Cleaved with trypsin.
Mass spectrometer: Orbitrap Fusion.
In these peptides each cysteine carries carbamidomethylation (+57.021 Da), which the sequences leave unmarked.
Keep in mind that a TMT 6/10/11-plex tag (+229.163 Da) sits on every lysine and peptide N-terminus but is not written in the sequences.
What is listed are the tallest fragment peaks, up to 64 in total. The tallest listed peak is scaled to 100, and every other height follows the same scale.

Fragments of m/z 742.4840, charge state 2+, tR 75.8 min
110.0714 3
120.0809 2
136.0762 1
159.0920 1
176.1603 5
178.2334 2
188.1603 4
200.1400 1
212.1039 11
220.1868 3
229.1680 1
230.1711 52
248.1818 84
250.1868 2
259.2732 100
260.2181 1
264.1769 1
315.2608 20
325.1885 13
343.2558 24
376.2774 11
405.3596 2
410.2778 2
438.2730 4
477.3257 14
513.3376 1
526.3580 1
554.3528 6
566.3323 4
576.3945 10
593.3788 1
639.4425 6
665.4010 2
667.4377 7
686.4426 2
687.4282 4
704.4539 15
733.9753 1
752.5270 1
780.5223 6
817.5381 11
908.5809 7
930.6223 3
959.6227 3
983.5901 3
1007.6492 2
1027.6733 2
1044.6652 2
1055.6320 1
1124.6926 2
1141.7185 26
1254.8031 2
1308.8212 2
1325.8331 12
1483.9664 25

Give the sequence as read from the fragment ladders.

At charge 2+, a precursor m/z of 742.4840 gives a neutral mass of 1482.953 Da.

The y series is read from the C-terminus and starts from water plus a proton (19.018):
y1 376.2774: +357.2596 = K(+229.16)
y2 477.3257: +101.0483 = T
y3 576.3945: +99.0688 = V
y4 704.4539: +128.0594 = Q
y5 817.5381: +113.0842 = L/I
y6 930.6223: +113.0842 = L/I
y7 1044.6652: +114.0429 = N
y8 1141.7185: +97.0533 = P
From: last y ion; to: whole peptide (MH+); difference: 342.24 = L/I with the terminal +229.16

b ladder from the N-terminus, baseline proton = 1.007:
b1 343.2558: +342.2485 = L/I with the terminal +229.16
b3 554.3528: +211.0970 = possibly N + P
b4 667.4377: +113.0849 = L/I
b5 780.5223: +113.0846 = L/I
b6 908.5809: +128.0586 = Q
b7 1007.6492: +99.0683 = V
From the end of the b ladder to the whole peptide (MH+, less water): 458.30 = possibly K(+229.16) + T

It matches LPNIIQVTK, which is 1482.954 Da by calculation. The mass differences alone cannot distinguish L from I.

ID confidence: 0.99
Assignments:
cleaved tag	230.1711
y8	1141.7185
precursor	1483.9664
b1	343.2558
a1	315.2608
y4	704.4539
y2	477.3257
int. PNI	325.1885
y1	376.2774
y5	817.5381
y3	576.3945
b4	667.4377
b6	908.5809
b3	554.3528
a4	639.4425
b5	780.5223
y4-NH3	687.4282
int. PNIIQ	566.3323
int. PNII	438.2730
y6	930.6223
y7	1044.6652
b7	1007.6492
int. PNIIQV	665.4010
y8-NH3	1124.6926
y4-H2O	686.4426
precursor-NH3 2+	733.9753
a5	752.5270
a3	526.3580